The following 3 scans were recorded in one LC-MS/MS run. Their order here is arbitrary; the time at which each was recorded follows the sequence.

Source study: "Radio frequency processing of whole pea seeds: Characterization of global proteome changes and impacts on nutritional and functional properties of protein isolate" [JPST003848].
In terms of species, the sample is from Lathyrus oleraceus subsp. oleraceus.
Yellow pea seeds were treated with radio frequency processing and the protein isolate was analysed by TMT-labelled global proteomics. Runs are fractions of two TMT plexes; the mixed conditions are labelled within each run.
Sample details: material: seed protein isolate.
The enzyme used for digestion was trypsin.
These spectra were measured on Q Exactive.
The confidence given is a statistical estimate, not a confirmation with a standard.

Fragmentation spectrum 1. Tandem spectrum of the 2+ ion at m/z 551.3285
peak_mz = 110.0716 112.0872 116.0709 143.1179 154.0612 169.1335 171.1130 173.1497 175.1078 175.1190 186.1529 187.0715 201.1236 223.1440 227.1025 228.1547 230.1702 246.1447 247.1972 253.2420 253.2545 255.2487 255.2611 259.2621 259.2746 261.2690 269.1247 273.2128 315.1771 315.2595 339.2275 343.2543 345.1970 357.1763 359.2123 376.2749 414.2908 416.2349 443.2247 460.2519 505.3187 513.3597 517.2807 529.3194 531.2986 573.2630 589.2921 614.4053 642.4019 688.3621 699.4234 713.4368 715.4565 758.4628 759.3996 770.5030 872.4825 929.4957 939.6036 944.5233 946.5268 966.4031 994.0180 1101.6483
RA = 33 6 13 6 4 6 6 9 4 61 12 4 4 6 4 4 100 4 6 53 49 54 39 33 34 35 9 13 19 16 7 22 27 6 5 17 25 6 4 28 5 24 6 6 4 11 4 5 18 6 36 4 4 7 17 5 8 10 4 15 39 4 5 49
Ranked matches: {"[TMT6plex]-IAVEGVER": "confident"}
Ion assignments: {"112.0872": "imm(R-NH3)", "175.1190": "y1", "230.1702": "tag ion", "315.2595": "a1", "343.2543": "b1", "357.1763": "internal AVEG", "414.2908": "b2", "443.2247": "y4-NH3", "460.2519": "y4", "513.3597": "b3", "589.2921": "y5", "614.4053": "a4", "642.4019": "b4", "688.3621": "y6", "699.4234": "b5", "759.3996": "y7", "1101.6483": "precursor"}
Recorded at 38.2 min

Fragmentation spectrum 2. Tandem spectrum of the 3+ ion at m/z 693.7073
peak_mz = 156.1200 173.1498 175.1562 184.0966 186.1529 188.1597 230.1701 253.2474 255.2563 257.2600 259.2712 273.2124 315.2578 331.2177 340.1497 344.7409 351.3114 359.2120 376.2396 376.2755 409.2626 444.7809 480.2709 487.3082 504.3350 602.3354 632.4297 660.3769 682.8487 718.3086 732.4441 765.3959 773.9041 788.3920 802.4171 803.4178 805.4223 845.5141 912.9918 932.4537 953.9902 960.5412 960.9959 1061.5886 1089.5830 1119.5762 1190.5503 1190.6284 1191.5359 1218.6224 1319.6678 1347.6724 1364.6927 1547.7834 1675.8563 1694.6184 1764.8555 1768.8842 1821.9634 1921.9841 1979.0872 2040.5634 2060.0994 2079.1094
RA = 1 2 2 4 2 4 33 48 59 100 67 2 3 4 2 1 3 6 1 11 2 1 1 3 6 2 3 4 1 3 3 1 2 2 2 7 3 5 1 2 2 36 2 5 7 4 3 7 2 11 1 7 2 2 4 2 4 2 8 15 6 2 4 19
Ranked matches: {"[TMT6plex]-EK[TMT6plex]EDEEEK[Succinyl]QK[TMT6plex]": "fairly confident"}
Ion assignments: {"230.1701": "tag ion", "331.2177": "a1", "359.2120": "b1", "376.2755": "y1", "487.3082": "y2-NH3", "504.3350": "y2", "732.4441": "y3", "788.3920": "b8 2+", "845.5141": "b3", "960.5412": "b4", "1061.5886": "a5", "1089.5830": "b5", "1119.5762": "y6", "1190.6284": "a6", "1218.6224": "b6", "1319.6678": "a7", "1347.6724": "b7", "2079.1094": "precursor"}
Recorded at 28.8 min

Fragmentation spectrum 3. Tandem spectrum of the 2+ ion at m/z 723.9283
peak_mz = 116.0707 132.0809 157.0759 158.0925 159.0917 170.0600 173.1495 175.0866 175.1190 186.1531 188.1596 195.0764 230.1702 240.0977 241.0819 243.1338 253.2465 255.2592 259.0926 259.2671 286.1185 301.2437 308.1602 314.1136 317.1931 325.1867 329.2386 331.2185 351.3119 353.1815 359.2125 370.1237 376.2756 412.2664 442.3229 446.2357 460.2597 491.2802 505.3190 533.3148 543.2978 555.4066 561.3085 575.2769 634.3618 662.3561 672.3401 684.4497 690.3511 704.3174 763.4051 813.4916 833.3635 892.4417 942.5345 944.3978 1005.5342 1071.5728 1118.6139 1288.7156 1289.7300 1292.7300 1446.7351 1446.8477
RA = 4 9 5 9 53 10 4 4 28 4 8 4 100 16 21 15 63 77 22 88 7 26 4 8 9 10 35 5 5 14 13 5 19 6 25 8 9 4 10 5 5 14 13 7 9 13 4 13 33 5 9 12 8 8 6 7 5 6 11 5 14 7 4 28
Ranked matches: {"[TMT6plex]-VLLEEQ[Deamidated]EK[TMT6plex]": "confident"}
Ion assignments: {"230.1702": "tag ion", "301.2437": "a1", "329.2386": "b1", "376.2756": "y1", "442.3229": "b2", "505.3190": "y2", "555.4066": "b3", "634.3618": "y3", "684.4497": "b4", "763.4051": "y4", "813.4916": "b5", "892.4417": "y5", "942.5345": "b6", "1005.5342": "y6", "1071.5728": "b7", "1118.6139": "y7", "1446.8477": "precursor"}
Recorded at 49.3 min